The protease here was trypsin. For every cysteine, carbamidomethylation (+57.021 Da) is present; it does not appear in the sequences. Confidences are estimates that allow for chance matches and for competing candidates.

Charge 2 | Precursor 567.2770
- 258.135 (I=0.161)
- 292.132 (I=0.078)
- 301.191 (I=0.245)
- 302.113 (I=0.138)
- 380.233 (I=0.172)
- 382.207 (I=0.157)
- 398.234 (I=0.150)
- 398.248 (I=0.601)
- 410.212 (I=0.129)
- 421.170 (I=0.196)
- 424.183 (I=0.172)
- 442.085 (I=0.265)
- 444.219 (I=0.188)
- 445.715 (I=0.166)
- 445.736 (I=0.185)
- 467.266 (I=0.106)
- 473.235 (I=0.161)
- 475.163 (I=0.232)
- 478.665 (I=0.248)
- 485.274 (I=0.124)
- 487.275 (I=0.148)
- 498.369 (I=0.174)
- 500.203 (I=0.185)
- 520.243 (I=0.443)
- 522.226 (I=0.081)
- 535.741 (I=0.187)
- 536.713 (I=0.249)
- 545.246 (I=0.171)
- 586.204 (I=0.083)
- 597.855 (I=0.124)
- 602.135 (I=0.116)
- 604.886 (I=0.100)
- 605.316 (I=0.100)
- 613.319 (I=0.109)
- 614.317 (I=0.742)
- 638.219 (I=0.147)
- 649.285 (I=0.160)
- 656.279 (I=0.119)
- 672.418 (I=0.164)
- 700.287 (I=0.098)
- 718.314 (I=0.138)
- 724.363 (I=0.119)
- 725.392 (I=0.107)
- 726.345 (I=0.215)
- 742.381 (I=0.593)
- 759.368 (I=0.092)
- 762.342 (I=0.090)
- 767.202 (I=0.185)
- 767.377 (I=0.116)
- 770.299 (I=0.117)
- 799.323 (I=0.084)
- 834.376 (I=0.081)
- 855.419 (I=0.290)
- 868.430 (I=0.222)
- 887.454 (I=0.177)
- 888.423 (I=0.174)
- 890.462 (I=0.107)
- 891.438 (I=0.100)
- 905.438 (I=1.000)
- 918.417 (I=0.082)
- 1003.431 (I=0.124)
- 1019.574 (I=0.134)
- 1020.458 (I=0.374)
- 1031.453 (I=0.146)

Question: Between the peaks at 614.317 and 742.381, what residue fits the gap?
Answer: Taking the difference yields 128.064, in agreement with glutamine (Q), residue mass 128.059.

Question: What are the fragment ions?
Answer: 301.191 -> y3, 485.274 -> y5, 614.317 -> y6, 742.381 -> y7, 905.438 -> y8, 1020.458 -> y9, 520.243 -> b4, 649.285 -> b5, 380.233 -> y4-H2O, 467.266 -> y5-H2O, 724.363 -> y7-H2O, 888.423 -> y8-NH3, 444.219 -> y8-H2O²⁺, 1003.431 -> y9-NH3, 718.314 -> b6-H2O, 421.170 -> internal YQE

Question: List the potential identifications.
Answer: LDYQESPPGK
Estimated confidence: 99%

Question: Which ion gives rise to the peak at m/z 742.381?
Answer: m/z 742.381 represents y7, namely the last 7 residues (QESPPGK), charge 1+.